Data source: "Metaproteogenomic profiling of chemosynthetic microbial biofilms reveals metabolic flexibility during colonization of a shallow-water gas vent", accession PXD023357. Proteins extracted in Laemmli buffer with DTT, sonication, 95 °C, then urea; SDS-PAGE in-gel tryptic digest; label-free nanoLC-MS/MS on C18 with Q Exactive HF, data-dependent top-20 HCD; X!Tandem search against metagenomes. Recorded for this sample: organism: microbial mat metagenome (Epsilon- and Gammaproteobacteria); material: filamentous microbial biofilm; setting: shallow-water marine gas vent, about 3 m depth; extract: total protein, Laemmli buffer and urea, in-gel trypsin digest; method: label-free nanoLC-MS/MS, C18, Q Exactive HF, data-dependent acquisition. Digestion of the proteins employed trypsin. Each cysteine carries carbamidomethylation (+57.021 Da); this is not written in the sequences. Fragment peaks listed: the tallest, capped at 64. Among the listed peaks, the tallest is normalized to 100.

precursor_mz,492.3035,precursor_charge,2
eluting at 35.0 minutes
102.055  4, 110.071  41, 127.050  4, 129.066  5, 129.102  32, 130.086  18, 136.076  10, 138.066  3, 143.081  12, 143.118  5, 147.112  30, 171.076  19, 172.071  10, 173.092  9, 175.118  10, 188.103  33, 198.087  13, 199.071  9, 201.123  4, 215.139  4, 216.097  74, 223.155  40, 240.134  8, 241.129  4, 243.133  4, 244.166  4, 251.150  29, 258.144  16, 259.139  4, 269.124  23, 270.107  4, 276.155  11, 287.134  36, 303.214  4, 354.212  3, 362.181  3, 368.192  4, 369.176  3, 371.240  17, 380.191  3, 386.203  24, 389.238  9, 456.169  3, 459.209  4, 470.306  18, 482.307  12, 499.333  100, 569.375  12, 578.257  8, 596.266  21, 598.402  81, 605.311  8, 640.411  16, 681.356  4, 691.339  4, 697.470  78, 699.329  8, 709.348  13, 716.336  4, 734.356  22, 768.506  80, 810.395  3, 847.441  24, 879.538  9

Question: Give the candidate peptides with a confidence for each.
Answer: NTAVVPVRK (confidence 99%)

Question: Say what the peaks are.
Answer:
129.10	y(1)-H2O
130.09	y(1)-NH3
147.11	y(1)
173.09	internal TA
188.10	a(2)
198.09	b(2)-H2O
199.07	b(2)-NH3
216.10	b(2)
259.14	a(3)
269.12	b(3)-H2O
270.11	b(3)-NH3
287.13	b(3)
303.21	y(2)
368.19	b(4)-H2O
369.18	b(4)-NH3
386.20	b(4)
482.31	y(4)-NH3
499.33	y(4)
598.40	y(5)
697.47	y(6)
768.51	y(7)

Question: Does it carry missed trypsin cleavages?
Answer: Missed after R8; count 1.